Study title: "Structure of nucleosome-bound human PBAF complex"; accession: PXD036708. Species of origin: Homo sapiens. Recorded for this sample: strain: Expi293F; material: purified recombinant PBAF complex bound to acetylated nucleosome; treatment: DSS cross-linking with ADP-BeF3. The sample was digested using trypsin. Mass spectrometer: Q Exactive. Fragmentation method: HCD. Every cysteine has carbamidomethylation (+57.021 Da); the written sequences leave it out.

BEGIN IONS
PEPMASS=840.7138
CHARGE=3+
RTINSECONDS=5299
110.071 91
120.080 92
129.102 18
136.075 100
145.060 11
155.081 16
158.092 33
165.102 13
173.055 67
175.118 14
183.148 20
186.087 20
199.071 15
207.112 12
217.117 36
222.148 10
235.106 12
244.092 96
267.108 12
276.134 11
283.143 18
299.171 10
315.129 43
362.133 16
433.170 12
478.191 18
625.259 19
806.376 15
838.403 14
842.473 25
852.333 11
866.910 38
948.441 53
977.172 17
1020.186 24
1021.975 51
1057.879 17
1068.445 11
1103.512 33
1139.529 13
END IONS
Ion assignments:
136.075	Y immonium
244.092	b(3)
120.080	F immonium
110.071	H immonium
173.055	b(2)
948.441	y(16)^2+
1021.975	y(17)^2+
315.129	b(4)
866.910	y(15)^2+
217.117	y(2)
1103.512	y(18)^2+
625.259	b(6)
478.191	b(5)
155.081	int(GP)
838.403	y(14)^2+
207.112	int(AY-CO)
267.108	int(EH)
235.106	int(AY)
145.060	a(2)
1068.445	y(9)
Top hit: DGAAYFYGPIFIHPEETEHEPT
Conf.: high
Not ruled out: none
Modifications: none
Chemical formula: C117H158N26O37
Bonds covered: 9 of 21
Protein match: Protein polybromo-1 (PBRM1, Q86U86)
Position in protein: 1186-1207
Specificity: one end was not made by the enzyme
Stretches of unproven order: D1-G2, P9-H13, P14-E20, P21-T22